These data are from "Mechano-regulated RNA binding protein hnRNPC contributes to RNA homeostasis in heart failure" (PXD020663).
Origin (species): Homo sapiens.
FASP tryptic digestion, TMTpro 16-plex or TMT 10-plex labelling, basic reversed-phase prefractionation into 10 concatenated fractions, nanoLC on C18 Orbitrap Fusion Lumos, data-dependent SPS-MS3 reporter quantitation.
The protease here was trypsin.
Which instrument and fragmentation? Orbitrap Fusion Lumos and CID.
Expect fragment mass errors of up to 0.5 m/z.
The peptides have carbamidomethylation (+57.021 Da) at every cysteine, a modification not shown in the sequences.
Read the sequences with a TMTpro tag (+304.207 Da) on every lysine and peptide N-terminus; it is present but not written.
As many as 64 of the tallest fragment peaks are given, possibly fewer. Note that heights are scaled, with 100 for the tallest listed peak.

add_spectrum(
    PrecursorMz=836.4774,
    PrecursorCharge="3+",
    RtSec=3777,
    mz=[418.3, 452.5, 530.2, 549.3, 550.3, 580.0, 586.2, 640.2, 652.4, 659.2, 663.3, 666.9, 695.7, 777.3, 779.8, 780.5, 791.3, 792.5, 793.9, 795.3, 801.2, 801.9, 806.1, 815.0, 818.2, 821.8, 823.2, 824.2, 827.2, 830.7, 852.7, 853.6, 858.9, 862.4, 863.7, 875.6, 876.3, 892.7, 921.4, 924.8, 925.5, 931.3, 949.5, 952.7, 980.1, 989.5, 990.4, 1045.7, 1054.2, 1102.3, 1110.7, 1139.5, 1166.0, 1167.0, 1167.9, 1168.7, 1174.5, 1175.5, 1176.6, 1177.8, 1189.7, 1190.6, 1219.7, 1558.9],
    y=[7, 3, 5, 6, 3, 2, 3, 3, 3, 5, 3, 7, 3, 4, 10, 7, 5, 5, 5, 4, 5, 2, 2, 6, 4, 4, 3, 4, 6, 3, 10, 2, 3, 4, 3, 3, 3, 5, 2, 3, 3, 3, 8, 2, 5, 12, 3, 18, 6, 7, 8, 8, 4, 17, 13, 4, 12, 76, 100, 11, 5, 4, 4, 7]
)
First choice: LMNQASPEIQKEEIIR, probability 99%
Mods: only the fixed ones; Chemical formula: C97[13C]14H189N25[15N]4O33S; Monoisotopic mass: 2506.4074 Da; Share of listed intensity explained: 40%; Bond coverage: 12 of 15; Protein match: Xin actin-binding repeat-containing protein 2 (XIRP2, A4UGR9); Residues: 1412-1427; Taxon: Homo sapiens; Measured neutral mass: 2506.410 Da; Residues whose order the peaks leave open: P7-E8, Q10-E12
Fragment assignments: 418.3 is b(1) | 549.3 is b(2) | 663.3 is b(3) | 666.9 is y(8)²⁺ | 779.8 is y(10)²⁺ | 791.3 is b(4) | 858.9 is y(12)²⁺ | 862.4 is b(5) | 949.5 is b(6) | 980.1 is y(14)²⁺ | 989.5 is b(12)²⁺ | 1045.7 is y(15)²⁺ | 1054.2 is b(13)²⁺ | 1110.7 is b(14)²⁺ | 1167.0 is b(15)²⁺ | 1175.5 is b(8) | 1219.7 is y(7) | 1558.9 is y(10)